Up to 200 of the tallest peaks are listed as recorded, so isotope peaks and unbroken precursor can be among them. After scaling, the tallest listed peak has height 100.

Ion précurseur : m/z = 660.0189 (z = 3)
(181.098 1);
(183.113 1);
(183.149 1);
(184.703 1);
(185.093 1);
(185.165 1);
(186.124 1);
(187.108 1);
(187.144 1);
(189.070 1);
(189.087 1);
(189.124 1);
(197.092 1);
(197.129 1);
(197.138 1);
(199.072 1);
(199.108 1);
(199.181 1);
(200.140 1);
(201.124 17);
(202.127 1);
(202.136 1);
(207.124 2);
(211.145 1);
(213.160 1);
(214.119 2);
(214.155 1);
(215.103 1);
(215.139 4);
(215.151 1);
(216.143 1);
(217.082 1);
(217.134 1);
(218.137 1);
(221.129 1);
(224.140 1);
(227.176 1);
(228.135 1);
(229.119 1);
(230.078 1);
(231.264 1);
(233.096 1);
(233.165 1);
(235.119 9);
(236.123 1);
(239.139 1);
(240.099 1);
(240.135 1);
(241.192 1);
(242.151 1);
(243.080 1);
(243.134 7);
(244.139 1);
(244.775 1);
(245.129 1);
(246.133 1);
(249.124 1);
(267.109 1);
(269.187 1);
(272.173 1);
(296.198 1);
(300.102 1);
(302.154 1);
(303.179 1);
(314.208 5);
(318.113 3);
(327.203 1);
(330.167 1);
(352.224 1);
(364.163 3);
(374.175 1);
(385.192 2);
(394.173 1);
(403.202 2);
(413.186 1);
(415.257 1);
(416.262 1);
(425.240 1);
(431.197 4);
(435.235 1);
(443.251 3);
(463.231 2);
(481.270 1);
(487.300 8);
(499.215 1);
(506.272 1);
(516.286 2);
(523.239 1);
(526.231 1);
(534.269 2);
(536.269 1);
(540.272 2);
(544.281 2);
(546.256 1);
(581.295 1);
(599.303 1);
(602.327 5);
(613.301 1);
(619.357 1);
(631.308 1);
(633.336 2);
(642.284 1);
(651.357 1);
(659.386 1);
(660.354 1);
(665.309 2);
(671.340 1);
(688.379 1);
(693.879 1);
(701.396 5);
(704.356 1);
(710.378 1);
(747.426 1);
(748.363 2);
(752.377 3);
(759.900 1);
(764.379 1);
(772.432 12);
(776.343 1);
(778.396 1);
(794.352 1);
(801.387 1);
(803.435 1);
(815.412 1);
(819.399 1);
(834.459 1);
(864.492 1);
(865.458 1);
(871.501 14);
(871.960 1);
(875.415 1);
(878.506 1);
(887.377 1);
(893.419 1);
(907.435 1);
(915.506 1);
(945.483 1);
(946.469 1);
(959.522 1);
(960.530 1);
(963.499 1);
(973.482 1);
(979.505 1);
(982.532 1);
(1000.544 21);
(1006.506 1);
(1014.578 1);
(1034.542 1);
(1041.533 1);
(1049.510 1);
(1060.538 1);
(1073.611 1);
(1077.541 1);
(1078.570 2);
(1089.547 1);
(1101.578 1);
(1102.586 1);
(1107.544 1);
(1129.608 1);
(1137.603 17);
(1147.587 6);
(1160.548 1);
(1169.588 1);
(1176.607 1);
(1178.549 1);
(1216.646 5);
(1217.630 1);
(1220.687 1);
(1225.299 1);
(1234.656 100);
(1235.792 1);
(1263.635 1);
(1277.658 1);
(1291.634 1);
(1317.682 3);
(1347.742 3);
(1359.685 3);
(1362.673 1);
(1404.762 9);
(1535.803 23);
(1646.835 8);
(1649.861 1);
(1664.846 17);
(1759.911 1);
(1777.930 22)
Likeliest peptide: SLLEMGIPHEVAVDALQR, 0.99
PTMs: none
Elemental formula: C86H144N24O27S
Theoretical neutral mass: 1977.0353 Da
Mass error: -0.2 ppm
Share of listed intensity explained: 81%
Bond coverage: 15 of 17
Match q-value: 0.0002
Taxon: Saccharomyces cerevisiae
Marked peaks: 183.113 b(2)-H2O, 183.149 IP-CO internal, 187.108 VD-CO internal, 189.070 MG internal, 199.181 LL-CO internal, 201.124 b(2), 202.127 b(2) isotope, 207.124 PH-CO internal, 211.145 IP internal, 214.155 LQ-CO internal, 215.103 VD internal, 215.139 LE-CO internal, 216.143 LE-CO internal isotope, 227.176 LL internal, 229.119 EV internal, 235.119 PH internal, 236.123 PH internal isotope, 242.151 LQ internal, 243.134 LE internal, 244.139 LE internal isotope, 267.109 HE internal, 296.198 b(3)-H2O, 300.102 EMG-H2O internal, 302.154 MGI internal, 303.179 y(2), 314.208 b(3), 318.113 EMG internal, 364.163 PHE internal, 374.175 LEM internal, 415.257 a(4), 416.262 y(3), 425.240 b(4)-H2O, 431.197 LEMG internal, 443.251 b(4), 463.231 PHEV internal, 487.300 y(4), 534.269 PHEVA internal, 602.327 y(5), 613.301 b(6)-H2O, 631.308 b(6), 633.336 PHEVAV internal, 693.879 y(13)-H2O++, 701.396 y(6), 772.432 y(7), 871.501 y(8), 982.532 y(9)-H2O, 1000.544 y(9), 1089.547 b(10)-H2O, 1107.544 b(10), 1137.603 y(10), 1216.646 y(11)-H2O, 1217.630 y(11)-NH3, 1234.656 y(11), 1277.658 b(12), 1347.742 y(12), 1404.762 y(13), 1535.803 y(14), 1646.835 y(15)-H2O, 1664.846 y(15), 1759.911 y(16)-H2O, 1777.930 y(16)

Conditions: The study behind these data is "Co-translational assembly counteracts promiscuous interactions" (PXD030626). In terms of species, the sample is from Saccharomyces cerevisiae. Strep-Tactin affinity pull-down eluates reduced (TCEP), alkylated (IAA), S-trap tryptic digestion, OASIS desalting; nano-LC C18 (50 cm) 90 min gradient, data-dependent HCD on Orbitrap Fusion Lumos. Sample conditions: material: affinity pull-down eluate. The protein sample was treated with trypsin for digestion. The peptides were measured on Orbitrap Fusion Lumos. Note that fragments of known charge are reported as if singly charged.